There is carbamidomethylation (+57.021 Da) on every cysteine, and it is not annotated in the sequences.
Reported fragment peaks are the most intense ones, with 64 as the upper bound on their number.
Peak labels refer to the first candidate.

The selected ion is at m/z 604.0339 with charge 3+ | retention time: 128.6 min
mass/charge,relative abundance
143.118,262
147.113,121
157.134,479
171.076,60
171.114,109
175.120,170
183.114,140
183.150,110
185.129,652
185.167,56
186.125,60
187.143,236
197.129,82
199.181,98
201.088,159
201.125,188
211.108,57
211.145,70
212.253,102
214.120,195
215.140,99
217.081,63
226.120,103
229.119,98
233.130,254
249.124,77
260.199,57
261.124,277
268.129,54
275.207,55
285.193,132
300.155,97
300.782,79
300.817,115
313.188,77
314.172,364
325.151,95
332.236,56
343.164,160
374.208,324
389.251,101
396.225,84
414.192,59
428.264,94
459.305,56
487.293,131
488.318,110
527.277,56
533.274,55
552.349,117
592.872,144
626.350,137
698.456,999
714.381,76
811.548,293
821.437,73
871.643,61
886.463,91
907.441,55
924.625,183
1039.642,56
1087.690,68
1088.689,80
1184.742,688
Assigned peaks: 147.113 (y1+) | 157.134 (a2+) | 183.150 (internal LP-CO) | 185.129 (b2+) | 186.125 (internal VN-CO) | 197.129 (internal VP) | 201.088 (internal AE) | 201.125 (internal EV-CO) | 211.108 (internal EV-H2O) | 211.145 (internal LP) | 214.120 (internal VN) | 229.119 (internal EV) | 233.130 (internal PY-CO) | 261.124 (internal PY) | 275.207 (y2+) | 300.155 (internal AEV) | 313.188 (internal VGGV) | 314.172 (b3+) | 343.164 (internal EVGG) | 374.208 (internal PYL) | 389.251 (y3+) | 487.293 (internal PYLL) | 488.318 (y4+) | 527.277 (b6+) | 552.349 (internal PLVNK) | 592.872 (y10++) | 626.350 (b7+) | 698.456 (y6+) | 811.548 (y7+) | 886.463 (b9+) | 924.625 (y8+) | 1087.690 (y9+) | 1088.689 (y9+ isotope) | 1184.742 (y10+)
Hits: {"IAEVGGVPYLLPLVNKK": "99%"}
PTMs: none | Molecular formula: C86H144N20O22 | Calculated mass: 1809.0764 Da | Precursor error: +1.9 ppm | Intensity explained: 71% | Backbone bonds with an ion: 12 of 16 | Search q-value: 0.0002 | Precursor neutral mass: 1809.080 Da | Order not fixed by the main ion series: I1-A2, V4-G6, P12-L13

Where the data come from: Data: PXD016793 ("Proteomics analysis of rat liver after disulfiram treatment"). Species sampled: Rattus norvegicus. The enzyme used for digestion was trypsin. Peptides were fragmented with HCD and the spectra were recorded on Q Exactive.